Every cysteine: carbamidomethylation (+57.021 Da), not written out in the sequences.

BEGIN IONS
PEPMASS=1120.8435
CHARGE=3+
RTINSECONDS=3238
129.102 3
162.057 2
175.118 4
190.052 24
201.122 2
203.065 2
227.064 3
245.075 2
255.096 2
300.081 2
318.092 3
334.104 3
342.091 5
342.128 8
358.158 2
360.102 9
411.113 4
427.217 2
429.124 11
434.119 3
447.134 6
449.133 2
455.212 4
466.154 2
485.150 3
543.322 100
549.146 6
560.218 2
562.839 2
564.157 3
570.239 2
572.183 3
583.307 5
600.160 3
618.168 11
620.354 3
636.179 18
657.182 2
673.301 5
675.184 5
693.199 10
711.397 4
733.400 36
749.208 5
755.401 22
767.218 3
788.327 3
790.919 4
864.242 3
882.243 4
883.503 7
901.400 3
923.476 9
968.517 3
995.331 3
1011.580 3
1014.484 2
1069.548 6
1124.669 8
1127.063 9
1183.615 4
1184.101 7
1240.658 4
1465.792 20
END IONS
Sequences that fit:
1. [+42.0106]-M[+15.9949]EDDSMDLIDSDELLDPEDLKKPDPASLR	0.99
Modified residues: acetylation on the N-terminus and oxidation on M1; Chemical formula: C140H226N34O57S2; Matched intensity: 81%; Bond coverage: 19 of 28; From protein: Anamorsin (CIAPIN1, Q6FI81); Location: 205-233; Organism: Homo sapiens; Measured neutral mass: 3359.509 Da
Assigned peaks:
175.118 → y(1)+
543.322 → y(5)+
755.401 → y(7)+
883.503 → y(8)+
1011.580 → y(9)+
1124.669 → y(10)+
562.839 → y(10)++
620.354 → y(11)++
1465.792 → y(13)+
733.400 → y(13)++
790.919 → y(14)++
968.517 → y(17)++
1069.548 → y(19)++
1127.063 → y(20)++
190.052 → b(1)+
434.119 → b(3)+
549.146 → b(4)+
636.179 → b(5)+
767.218 → b(6)+
882.243 → b(7)+
995.331 → b(8)+
255.096 → b(2)-CH4SO+
485.150 → b(4)-CH4SO+
572.183 → b(5)-CH4SO+
618.168 → b(5)-H2O+
749.208 → b(6)-H2O+
864.242 → b(7)-H2O+
162.057 → a(1)+
201.122 → int. SL
203.065 → int. DS
227.064 → int. ED-H2O
245.075 → int. ED
300.081 → int. DDS-H2O
318.092 → int. DDS
334.104 → int. DSM
342.091 → int. EDD-H2O
342.128 → int. DPE
358.158 → int. DEL
360.102 → int. EDD
447.134 → int. EDDS
449.133 → int. DDSM
455.212 → int. LDPE
583.307 → int. PEDLK
711.397 → int. PEDLKK

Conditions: This sample is of Homo sapiens origin. The fragmentation method was HCD.